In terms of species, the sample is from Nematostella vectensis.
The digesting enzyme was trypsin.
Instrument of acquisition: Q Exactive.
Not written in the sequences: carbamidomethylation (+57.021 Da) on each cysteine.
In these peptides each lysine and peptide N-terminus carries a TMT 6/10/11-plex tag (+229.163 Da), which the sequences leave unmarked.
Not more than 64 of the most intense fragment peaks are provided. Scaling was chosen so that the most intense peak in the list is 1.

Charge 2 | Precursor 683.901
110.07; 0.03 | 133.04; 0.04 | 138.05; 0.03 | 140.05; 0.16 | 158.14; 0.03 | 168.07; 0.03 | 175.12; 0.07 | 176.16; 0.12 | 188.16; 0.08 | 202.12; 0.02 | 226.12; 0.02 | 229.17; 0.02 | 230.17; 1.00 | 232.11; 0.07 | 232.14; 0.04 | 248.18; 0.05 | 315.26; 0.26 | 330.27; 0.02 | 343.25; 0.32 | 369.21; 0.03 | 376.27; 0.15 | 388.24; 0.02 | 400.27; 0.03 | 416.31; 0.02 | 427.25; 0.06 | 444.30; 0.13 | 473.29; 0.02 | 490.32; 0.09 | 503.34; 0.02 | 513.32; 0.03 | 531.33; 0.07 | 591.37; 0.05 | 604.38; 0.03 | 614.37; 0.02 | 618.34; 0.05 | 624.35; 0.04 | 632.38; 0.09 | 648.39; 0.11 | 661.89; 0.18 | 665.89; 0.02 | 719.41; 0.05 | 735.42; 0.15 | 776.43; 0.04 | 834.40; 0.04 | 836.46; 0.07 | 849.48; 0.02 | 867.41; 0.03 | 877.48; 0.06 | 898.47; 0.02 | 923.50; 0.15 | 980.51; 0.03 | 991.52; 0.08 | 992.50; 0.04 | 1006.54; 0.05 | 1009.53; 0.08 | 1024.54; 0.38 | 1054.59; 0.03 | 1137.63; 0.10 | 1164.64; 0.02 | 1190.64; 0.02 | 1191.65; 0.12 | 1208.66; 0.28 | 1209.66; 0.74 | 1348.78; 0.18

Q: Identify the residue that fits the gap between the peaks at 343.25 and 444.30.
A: The observed gap, 101.05, agrees with the residue mass of threonine (T), 101.05.

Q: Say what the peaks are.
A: 376.27 y(1), 490.32 y(2), 591.37 y(3), 648.39 y(4), 735.42 y(5), 836.46 y(6), 923.50 y(7), 1024.54 y(8), 343.25 b(1), 444.30 b(2), 531.33 b(3), 632.38 b(4), 719.41 b(5), 776.43 b(6), 877.48 b(7), 991.52 b(8), 473.29 y(2)-NH3, 1006.54 y(8)-H2O, 513.32 b(3)-H2O, 614.37 b(4)-H2O, 315.26 a(1), 416.31 a(2), 503.34 a(3), 604.38 a(4), 849.48 a(7), 230.17 tag ion

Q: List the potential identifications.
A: ITSTSGTNK
Posterior probability: 99%

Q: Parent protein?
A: non-specific serine/threonine protein kinase (NEMVEDRAFT_v1g192152, A7SPP6), residues 361 to 369.

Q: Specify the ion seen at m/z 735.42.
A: That peak, m/z 735.42, is y(5): the last 5 residues (SGTNK), charge 1+.

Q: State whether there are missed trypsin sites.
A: None were missed.

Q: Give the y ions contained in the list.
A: y1, y2, y3, y4, y5, y6, y7 and y8.